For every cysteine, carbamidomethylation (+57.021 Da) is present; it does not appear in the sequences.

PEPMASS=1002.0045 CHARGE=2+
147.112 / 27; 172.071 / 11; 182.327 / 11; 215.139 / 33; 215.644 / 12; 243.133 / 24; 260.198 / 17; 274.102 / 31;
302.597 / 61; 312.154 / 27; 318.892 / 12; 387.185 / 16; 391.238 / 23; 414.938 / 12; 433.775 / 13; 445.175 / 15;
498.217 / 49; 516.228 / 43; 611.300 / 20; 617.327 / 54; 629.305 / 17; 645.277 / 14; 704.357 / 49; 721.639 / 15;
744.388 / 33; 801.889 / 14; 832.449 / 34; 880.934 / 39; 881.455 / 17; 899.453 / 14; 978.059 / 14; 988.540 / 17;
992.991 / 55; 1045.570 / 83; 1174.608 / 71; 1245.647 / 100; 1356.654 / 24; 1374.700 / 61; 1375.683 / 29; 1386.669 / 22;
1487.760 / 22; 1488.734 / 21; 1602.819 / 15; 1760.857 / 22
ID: ELSADLEAEGGVKSPEMLK (0.99)
Modifications: none
Precursor mass error: +0.8 ppm
Intensity explained: 78%
Cleavages seen: 14 of 18
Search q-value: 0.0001
Protein's organism: Aspergillus brasiliensis
Neutral mass: 2001.994 Da
Order not fixed by the main ion series: E1-L2, S3-A4, G11-V12, P15-E16
Fragment matches:
- 147.112: y(1)
- 215.139: a(2)
- 243.133: b(2)
- 260.198: y(2)
- 274.102: internal-SAD
- 312.154: b(3)-H2O
- 387.185: internal-LSAD
- 391.238: y(3)
- 445.175: internal-SPEM
- 498.217: b(5)-H2O
- 516.228: b(5)
- 611.300: b(6)-H2O
- 617.327: y(5)
- 629.305: b(6)
- 704.357: y(6)
- 744.388: y(14) 2+
- 832.449: y(7)
- 880.934: y(17) 2+
- 988.540: y(9)
- 992.991: precursor-H2O 2+
- 1045.570: y(10)
- 1174.608: y(11)
- 1245.647: y(12)
- 1374.700: y(13)
- 1386.669: b(14)
- 1487.760: y(14)
- 1602.819: y(15)
- 1760.857: y(17)

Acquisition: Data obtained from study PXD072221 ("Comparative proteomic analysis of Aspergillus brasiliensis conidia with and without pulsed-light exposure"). Sample source (organism): Aspergillus brasiliensis CBS 101740. Sample details: strain: CBS 101740; material: conidia; treatment: untreated control; dose: 0 J/cm2. For digestion, trypsin was used. Acquired on Q Exactive HF.